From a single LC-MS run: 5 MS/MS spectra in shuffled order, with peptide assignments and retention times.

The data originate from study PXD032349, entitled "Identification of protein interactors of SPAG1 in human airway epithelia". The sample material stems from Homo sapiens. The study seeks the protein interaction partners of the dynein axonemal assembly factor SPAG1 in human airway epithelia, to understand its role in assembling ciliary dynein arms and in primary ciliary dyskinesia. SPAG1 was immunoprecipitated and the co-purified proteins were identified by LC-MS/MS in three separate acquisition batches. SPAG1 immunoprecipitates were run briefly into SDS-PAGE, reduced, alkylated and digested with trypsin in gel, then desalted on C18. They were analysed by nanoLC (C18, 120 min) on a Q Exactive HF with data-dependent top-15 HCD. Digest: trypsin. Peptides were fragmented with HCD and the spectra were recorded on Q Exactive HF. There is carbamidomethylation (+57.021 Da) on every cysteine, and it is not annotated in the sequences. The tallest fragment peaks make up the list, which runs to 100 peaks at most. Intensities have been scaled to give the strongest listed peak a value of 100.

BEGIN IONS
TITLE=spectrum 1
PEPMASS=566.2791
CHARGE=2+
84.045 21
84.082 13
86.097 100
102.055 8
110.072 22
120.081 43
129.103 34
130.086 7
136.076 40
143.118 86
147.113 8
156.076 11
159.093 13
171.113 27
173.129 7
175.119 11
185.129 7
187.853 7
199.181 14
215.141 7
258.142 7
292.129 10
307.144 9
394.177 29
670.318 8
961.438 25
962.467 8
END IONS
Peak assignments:
y1 +K	147.113
y2 +C	307.144
y3 +S	394.177
y5 +YI	670.318
y8 +SGF	961.438
b2 +AV	171.113
b3 +S	258.142
y1-H2O	129.103
y1-NH3	130.086
a2	143.118
internal-SGF	292.129
imm(K-NH3)	84.082
imm(L/I)	86.097
imm(F)	120.081
imm(Y)	136.076
Match: AVSGFYISCK
How sure: confident
RT (min): 37.0

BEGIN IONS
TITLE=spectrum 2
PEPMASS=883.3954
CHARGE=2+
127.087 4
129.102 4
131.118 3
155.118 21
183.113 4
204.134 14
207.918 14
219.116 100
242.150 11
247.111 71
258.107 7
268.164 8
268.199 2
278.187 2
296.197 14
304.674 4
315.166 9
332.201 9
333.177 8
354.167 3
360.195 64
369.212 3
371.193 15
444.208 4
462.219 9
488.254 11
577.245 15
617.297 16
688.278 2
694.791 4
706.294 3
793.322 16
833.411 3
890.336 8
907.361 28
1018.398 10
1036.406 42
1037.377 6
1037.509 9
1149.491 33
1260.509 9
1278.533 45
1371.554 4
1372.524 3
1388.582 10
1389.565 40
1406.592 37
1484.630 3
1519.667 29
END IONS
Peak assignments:
y2 +GK	204.134
y3 +E	333.177
y4 +E	462.219
y5 +D	577.245
y6 +E	706.294
y7 +S	793.322
y8 +N	907.361
y9 +E	1036.406
y10 +I	1149.491
y11 +E	1278.533
y12 +Q	1406.592
y13 +I	1519.667
b2 +M[+15.9949]V	247.111
b3 +I	360.195
b4 +Q	488.254
b5 +E	617.297
y1-H2O	129.102
y3-H2O	315.166
y4-H2O	444.208
y6-H2O	688.278
y8-NH3	890.336
y9-H2O	1018.398
y12-H2O	1388.582
y12-NH3	1389.565
y12-H2O^2	694.791
b2-CH4SO	183.113
b3-CH4SO	296.197
a2	219.116
a3	332.201
internal-IQ	242.150
internal-QE	258.107
internal-IQE	371.193
Match: M[+15.9949]VIQEIENSEDEEGK
How sure: confident
RT (min): 34.7

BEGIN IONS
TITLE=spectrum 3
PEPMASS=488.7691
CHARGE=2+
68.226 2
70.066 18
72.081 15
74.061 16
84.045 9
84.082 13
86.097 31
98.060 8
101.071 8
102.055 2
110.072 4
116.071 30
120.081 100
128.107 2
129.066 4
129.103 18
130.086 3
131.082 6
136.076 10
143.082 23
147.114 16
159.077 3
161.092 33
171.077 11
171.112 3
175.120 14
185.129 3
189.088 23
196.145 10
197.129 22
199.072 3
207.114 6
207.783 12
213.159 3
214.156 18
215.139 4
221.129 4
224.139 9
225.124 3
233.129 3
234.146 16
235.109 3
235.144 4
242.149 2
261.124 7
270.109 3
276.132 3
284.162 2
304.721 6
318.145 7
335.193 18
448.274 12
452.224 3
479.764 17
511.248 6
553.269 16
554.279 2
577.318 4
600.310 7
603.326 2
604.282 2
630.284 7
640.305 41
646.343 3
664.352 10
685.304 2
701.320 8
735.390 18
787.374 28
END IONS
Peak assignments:
y1 +K	147.114
y2 +S	234.146
y3 +T	335.193
y4 +I	448.274
y5 +E	577.318
y6 +S	664.352
y7 +A	735.390
b2 +QL	242.149
y1-H2O	129.103
y1-NH3	130.086
y6-H2O	646.343
b2-H2O	224.139
b2-NH3	225.124
b5-H2O	511.248
a1	101.071
a2	214.156
precursor-H2O^2	479.764
imm(T)	74.061
imm(E-H2O)	84.045
imm(K-NH3)	84.082
imm(L/I)	86.097
imm(E)	102.055
Match: QLASEITSK
How sure: confident
RT (min): 17.0

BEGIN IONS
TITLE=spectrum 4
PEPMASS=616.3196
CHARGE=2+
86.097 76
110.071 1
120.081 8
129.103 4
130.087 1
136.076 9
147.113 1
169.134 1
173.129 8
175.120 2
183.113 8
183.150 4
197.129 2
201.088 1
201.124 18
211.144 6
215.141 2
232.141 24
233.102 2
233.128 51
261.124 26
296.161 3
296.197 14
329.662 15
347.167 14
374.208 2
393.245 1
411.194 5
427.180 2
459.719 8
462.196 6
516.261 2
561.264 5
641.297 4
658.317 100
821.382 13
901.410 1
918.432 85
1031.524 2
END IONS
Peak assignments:
y1 +R	175.120
y2 +G	232.141
y3 +D	347.167
y4 +D	462.196
y5 +V	561.264
y6 +P	658.317
y6^2	329.662
y7 +Y	821.382
y7^2	411.194
y8 +P	918.432
y8^2	459.719
y9 +L	1031.524
y9^2	516.261
b2 +LS	201.124
y6-NH3	641.297
y8-NH3	901.410
b2-H2O	183.113
b3-H2O	296.197
b4-H2O	393.245
a2	173.129
internal-PV-CO	169.134
internal-LP-CO	183.150
internal-PV	197.129
internal-LP	211.144
internal-PY-CO	233.128
internal-PY	261.124
internal-LPY	374.208
internal-PVDD	427.180
imm(L/I)	86.097
imm(Y)	136.076
Match: LSLPYPVDDGR
How sure: confident
RT (min): 55.8

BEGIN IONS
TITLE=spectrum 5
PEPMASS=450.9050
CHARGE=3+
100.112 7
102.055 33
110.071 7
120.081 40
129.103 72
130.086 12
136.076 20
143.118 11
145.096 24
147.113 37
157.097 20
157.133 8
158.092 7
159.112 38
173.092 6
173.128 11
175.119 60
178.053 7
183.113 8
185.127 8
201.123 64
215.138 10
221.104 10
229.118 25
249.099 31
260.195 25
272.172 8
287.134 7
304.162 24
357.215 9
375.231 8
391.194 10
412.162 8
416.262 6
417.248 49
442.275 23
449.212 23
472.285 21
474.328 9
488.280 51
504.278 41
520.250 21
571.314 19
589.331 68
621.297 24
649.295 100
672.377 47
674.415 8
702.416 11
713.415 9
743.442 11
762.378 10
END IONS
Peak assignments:
y1 +R	175.119
y2 +E	304.162
y3 +L	417.248
y4 +A	488.280
y5 +T	589.331
y6 +I	702.416
b3 +RYE	449.212
b4 +A	520.250
b5 +E	649.295
b6 +I	762.378
y1-NH3	158.092
y2-NH3	287.134
a5	621.297
imm(E)	102.055
imm(Y)	136.076
Match: RYEAEITALER
How sure: confident
RT (min): 31.9